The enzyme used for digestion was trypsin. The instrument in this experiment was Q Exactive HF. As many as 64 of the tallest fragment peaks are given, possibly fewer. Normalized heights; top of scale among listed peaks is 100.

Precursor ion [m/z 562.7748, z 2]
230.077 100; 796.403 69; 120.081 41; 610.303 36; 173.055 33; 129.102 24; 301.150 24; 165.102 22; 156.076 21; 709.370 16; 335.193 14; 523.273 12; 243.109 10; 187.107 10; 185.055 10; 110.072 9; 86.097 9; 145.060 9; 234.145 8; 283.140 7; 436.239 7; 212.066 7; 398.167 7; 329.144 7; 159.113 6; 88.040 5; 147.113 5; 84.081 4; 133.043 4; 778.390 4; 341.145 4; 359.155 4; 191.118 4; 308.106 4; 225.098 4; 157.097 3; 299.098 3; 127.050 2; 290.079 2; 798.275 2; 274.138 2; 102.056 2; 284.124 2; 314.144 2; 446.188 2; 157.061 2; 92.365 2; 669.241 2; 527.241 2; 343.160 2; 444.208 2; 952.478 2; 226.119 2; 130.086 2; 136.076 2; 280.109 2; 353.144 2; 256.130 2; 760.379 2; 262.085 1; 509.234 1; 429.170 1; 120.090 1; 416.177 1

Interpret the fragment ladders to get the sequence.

Precursor m/z 562.7748 at 2+ works out to 1123.535 Da neutral mass.

From the C-terminus, the y series, with water plus one proton (19.018) as its origin:
y1 147.113: +128.095 = K
y2 234.145: +87.032 = S
y3 335.193: +101.048 = T
y4 436.239: +101.046 = T
y5 523.273: +87.034 = S
y6 610.303: +87.030 = S
y7 709.370: +99.067 = V
y8 796.403: +87.033 = S
Beyond the last y ion, up to the whole peptide (MH+): 328.14 = an unread stretch

The b ions, taken from the N-terminus, build up from a proton (1.007):
b2 173.055: +172.048 = a gap that fits D + G (order open)
b3 230.077: +57.022 = G
b4 329.144: +99.067 = V
b5 416.177: +87.033 = S

Result: [172.048]GVSVSSTTSK, incomplete where a mass is shown.

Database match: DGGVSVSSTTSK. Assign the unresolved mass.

- DG: calculated 172.048, observed 172.048
Total: 1123.536 Da calculated, 1123.535 Da from the precursor.

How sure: 99%
Peak labels:
230.077  b3
796.403  y8
610.303  y6
173.055  b2
129.102  y1-H2O
301.150  a4
709.370  y7
335.193  y3
523.273  y5
187.107  int VS
145.060  a2
234.145  y2
436.239  y4
212.066  b3-H2O
398.167  b5-H2O
329.144  b4
159.113  int VS-CO
88.040  a1
147.113  y1
84.081  Imm-K-NH3
778.390  y8-H2O
157.097  int GV
274.138  int SVS
130.086  y1-NH3
256.130  int SVS-H2O
416.177  b5